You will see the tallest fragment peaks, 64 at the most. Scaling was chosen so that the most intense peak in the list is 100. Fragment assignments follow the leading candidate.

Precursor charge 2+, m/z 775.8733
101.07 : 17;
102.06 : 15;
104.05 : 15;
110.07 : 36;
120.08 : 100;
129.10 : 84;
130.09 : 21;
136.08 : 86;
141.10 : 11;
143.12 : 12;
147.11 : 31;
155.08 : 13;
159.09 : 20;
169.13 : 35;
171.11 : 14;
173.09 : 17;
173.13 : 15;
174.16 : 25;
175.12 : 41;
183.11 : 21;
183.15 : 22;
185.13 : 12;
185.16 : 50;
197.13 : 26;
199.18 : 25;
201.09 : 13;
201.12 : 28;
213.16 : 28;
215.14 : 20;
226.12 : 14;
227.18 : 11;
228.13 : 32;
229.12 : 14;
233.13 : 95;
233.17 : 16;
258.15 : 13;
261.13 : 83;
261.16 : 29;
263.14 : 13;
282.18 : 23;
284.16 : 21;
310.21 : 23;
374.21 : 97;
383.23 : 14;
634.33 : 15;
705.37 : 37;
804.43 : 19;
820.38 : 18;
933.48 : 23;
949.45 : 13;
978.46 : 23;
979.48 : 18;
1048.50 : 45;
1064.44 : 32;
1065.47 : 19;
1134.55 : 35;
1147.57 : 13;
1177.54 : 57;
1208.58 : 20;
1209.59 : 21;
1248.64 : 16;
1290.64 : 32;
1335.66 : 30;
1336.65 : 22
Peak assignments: 147.11 = y1, 261.16 = y2, 634.33 = y5, 820.38 = y7, 949.45 = y8, 1064.44 = y9, 1177.54 = y10, 1290.64 = y11, 261.13 = b2, 374.21 = b3, 129.10 = y1-H2O, 130.09 = y1-NH3, 197.13 = b2-CH4SO, 310.21 = b3-CH4SO, 233.13 = a2, 102.06 = immonium E, 104.05 = immonium M
Putative IDs:
#1 M[Oxidation]LILDEADEMLNK, probability 99%
PTMs: oxidation on M1
Error: -3.1 ppm
Bonds covered: 8 of 12
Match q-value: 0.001
Order taken from the database: M1-L2, A7-D8, E9-L11

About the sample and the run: Digested with trypsin. Note that the data were acquired on Q Exactive Plus with HCD fragmentation.